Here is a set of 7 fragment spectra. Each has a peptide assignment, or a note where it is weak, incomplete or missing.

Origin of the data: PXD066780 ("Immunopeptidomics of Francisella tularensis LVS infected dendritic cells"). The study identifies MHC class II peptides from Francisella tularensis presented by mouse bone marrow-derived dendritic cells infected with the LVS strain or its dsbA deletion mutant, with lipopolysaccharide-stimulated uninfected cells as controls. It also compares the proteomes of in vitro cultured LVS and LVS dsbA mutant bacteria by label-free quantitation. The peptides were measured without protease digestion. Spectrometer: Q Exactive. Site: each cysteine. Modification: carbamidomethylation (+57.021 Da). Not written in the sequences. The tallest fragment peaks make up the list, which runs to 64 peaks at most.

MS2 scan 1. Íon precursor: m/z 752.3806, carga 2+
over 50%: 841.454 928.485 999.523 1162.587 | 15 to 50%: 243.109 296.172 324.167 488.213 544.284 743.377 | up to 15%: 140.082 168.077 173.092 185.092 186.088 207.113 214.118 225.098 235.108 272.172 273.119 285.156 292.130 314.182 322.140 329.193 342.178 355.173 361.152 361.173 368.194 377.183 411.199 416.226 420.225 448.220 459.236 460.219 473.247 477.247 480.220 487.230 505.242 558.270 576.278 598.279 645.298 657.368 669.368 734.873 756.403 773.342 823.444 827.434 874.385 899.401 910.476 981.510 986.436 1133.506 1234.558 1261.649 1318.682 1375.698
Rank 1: QGGVYASPSIAGSRPG (99%)
Mods: none
Elemental formula: C64H102N20O22
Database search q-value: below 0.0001
Source protein: Sphingosine-1-phosphate lyase 1 (Sgpl1, Q8R0X7)
Protein positions: 383-398
Precursor neutral mass: 1502.747 Da
Fragment assignments: y2+ = 173.092, y3+ = 329.193, y4+ = 416.226, y5+ = 473.247, y6+ = 544.284, y7+ = 657.368, y9+ = 841.454, y10+ = 928.485, y11+ = 999.523, y12+ = 1162.587, y13+ = 1261.649, y14+ = 1318.682, y15+ = 1375.698, b2+ = 186.088, b3+ = 243.109, b4+ = 342.178, b5+ = 505.242, b6+ = 576.278, y9-H2O+ = 823.444, y10-H2O+ = 910.476, y11-H2O+ = 981.510, b2-H2O+ = 168.077, b3-H2O+ = 225.098, b4-H2O+ = 324.167, b5-H2O+ = 487.230, b5-NH3+ = 488.213, b6-H2O+ = 558.270, b7-H2O+ = 645.298, a4+ = 314.182, a5+ = 477.247, precursor-H2O++ = 743.377, internal SP = 185.092, internal YA-CO = 207.113, internal GGV = 214.118, internal YA = 235.108, internal YAS = 322.140, internal GGVY = 377.183

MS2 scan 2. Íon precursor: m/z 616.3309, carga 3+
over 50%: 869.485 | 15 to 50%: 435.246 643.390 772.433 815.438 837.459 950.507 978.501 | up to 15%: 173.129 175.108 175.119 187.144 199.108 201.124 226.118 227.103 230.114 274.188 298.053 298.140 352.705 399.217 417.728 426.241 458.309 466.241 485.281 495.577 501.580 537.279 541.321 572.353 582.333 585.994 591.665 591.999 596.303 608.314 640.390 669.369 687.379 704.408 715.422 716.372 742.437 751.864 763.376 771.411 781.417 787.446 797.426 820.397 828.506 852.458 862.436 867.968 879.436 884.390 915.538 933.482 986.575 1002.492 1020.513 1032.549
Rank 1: VTRQTTQYPEANALVR (99%)
Mods: none
Elemental formula: C79H131N25O26
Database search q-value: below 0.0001
Precursor neutral mass: 1845.971 Da
Fragment assignments: y1+ = 175.119, y2+ = 274.188, y4+ = 458.309, y5+ = 572.353, y6+ = 643.390, y7+ = 772.433, y8+ = 869.485, y8++ = 435.246, y9+ = 1032.549, b2+ = 201.124, b4+ = 485.281, b6+ = 687.379, b7+ = 815.438, b8+ = 978.501, y8-NH3+ = 852.458, y8-H2O++ = 426.241, b6-H2O+ = 669.369, b7-H2O+ = 797.426, b7-H2O++ = 399.217, a2+ = 173.129, a7+ = 787.446, a8+ = 950.507, internal PE-CO = 199.108, internal PE = 227.103, internal QT = 230.114, internal PEA = 298.140, internal PEANAL = 596.303

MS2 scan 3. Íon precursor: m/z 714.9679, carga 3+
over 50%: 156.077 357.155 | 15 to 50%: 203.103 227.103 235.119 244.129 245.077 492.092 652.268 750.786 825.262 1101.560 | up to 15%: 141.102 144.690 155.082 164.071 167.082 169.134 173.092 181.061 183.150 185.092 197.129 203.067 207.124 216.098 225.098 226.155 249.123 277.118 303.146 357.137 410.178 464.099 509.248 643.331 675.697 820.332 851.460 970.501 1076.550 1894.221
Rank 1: unidentified
Precursor neutral mass: 2141.882 Da

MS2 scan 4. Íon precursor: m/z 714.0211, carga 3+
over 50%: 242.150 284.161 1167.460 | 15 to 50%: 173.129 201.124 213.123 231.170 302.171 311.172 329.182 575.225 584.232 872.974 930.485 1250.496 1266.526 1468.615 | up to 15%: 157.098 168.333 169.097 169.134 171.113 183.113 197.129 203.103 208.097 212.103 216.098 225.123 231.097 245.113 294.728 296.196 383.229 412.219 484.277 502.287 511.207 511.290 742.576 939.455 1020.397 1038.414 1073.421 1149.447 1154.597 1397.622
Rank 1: none found
Precursor neutral mass: 2139.041 Da

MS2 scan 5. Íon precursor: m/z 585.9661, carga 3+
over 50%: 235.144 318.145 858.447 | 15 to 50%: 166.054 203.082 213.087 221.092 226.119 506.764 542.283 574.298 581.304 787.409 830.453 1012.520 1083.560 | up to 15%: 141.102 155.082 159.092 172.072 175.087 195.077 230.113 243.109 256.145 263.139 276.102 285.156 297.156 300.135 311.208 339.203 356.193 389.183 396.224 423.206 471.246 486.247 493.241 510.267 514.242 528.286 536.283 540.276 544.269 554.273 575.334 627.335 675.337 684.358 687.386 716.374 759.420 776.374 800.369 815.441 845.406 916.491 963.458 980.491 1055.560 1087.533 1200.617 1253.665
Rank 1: GPYAAAAAGPLGAGPDRFP (75%)
Precursor neutral mass: 1754.876 Da
Fragment assignments: y2+ = 263.139, y11+ = 1083.560, y11++ = 542.283, y15++ = 684.358, b2+ = 155.082, b3+ = 318.145, b4+ = 389.183, b3-H2O+ = 300.135, internal AGP = 226.119, internal AAAA = 285.156, internal AAGP = 297.156, internal AGPL = 339.203, internal PLGAG = 396.224

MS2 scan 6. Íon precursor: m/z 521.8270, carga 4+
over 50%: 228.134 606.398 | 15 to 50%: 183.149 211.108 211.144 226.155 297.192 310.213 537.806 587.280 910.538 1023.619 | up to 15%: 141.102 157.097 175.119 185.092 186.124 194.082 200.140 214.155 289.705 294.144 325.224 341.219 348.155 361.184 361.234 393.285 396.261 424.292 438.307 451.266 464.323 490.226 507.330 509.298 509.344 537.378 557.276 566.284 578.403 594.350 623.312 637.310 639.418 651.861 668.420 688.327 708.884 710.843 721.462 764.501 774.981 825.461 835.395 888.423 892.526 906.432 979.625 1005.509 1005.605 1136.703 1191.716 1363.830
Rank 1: VQIPKVVKSPSSLPAKPLVP (90%)
Mods: none
Elemental formula: C98H170N24O25
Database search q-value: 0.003
Source protein: SLAM family member 7 (Slamf7, Q8BHK6)
Protein positions: 305-324
Precursor neutral mass: 2083.279 Da
Fragment assignments: y7+ = 721.462, y7++ = 361.234, b2+ = 228.134, b3+ = 341.219, b7+ = 764.501, b9+ = 979.625, b13+ = 1363.830, y3-H2O+ = 310.213, b2-NH3+ = 211.108, a2+ = 200.140, internal PAK = 297.192, internal PKV = 325.224, internal PKVV = 424.292, internal IPKV = 438.307, internal PAKPL = 507.330, internal PAKPLV = 606.398, internal PKVVKS = 639.418

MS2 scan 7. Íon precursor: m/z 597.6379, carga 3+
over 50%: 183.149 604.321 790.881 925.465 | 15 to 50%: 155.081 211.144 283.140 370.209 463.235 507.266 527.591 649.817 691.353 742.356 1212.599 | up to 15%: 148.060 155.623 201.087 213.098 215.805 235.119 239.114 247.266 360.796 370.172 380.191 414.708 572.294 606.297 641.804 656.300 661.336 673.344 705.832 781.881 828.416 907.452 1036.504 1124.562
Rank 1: PLPASFPAGSPLGEQPPE (60%)
Precursor neutral mass: 1789.892 Da
Fragment assignments: y1+ = 148.060, y6+ = 656.300, y16+++ = 527.591, b2+ = 211.144, b10+ = 925.465, b10-H2O+ = 907.452, a2+ = 183.149